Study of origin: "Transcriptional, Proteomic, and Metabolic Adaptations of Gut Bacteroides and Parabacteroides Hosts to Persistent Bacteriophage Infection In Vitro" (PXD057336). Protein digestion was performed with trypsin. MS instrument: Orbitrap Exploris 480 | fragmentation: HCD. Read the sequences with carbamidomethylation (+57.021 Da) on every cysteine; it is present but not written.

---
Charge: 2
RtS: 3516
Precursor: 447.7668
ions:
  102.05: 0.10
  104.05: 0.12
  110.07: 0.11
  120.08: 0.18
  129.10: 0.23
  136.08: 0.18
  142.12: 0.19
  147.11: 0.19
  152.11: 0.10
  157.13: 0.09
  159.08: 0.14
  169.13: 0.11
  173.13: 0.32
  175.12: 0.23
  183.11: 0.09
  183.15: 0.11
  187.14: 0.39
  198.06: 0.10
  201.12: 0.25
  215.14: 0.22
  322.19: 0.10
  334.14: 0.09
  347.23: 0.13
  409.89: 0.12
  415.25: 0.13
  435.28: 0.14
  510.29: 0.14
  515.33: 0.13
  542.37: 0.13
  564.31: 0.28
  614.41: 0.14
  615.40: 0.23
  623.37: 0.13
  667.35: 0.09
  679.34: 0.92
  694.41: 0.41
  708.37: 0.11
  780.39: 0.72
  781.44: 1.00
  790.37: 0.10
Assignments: y1 +K = 147.11, y3 +SL = 347.23, y4 +Y = 510.29, y5 +L = 623.37, y6 +A = 694.41, y7 +S = 781.44, b2 +IS = 201.12, y1-H2O = 129.10, b2-H2O = 183.11, a2 = 173.13, immonium Y = 136.08
ID: ISALYSLK
Conf.: 99%
Modified residues: none | Molecular formula: C42H71N9O12 | Theoretical neutral mass: 893.5222 Da | Mass error: -3.5 ppm | Share of listed intensity explained: 35% | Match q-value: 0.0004 | Neutral mass: 893.519 Da | Order taken from the database: S6-L7